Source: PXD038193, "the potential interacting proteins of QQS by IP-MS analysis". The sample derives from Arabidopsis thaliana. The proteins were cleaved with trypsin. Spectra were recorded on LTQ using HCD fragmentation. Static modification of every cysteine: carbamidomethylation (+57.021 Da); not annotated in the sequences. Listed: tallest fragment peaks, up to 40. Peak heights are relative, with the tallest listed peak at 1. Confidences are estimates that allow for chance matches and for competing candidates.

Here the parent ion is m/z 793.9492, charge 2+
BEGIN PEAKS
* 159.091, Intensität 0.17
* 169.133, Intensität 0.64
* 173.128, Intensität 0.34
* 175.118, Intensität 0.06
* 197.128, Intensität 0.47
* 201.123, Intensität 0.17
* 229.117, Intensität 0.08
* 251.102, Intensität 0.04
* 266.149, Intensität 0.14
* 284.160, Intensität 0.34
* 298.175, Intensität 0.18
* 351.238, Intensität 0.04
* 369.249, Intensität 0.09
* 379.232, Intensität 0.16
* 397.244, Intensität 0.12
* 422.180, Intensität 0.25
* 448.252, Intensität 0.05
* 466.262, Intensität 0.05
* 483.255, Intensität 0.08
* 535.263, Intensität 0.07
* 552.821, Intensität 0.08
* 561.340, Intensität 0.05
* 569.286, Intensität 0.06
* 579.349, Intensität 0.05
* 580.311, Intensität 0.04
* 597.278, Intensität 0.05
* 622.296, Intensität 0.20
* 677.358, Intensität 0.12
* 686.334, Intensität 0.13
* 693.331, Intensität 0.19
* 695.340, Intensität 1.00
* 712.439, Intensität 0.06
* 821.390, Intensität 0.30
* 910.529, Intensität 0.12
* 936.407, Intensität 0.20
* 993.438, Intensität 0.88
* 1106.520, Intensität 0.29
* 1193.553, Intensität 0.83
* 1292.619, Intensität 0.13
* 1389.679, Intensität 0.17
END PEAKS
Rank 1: VEITLRPTPPPPQAA
Probability correct: 90%
Mods: none | Elemental formula: C72H119N19O21 | Calculated mass: 1585.8828 Da | Cleavages seen: 5 of 14 | Specificity: one end was not made by the enzyme
Peak identities:
- 201.12: a2
- 229.12: b2
- 483.26: y5
- 552.82: b10++
- 580.31: y6
- 677.36: y7
- 712.44: b6
- 910.53: b8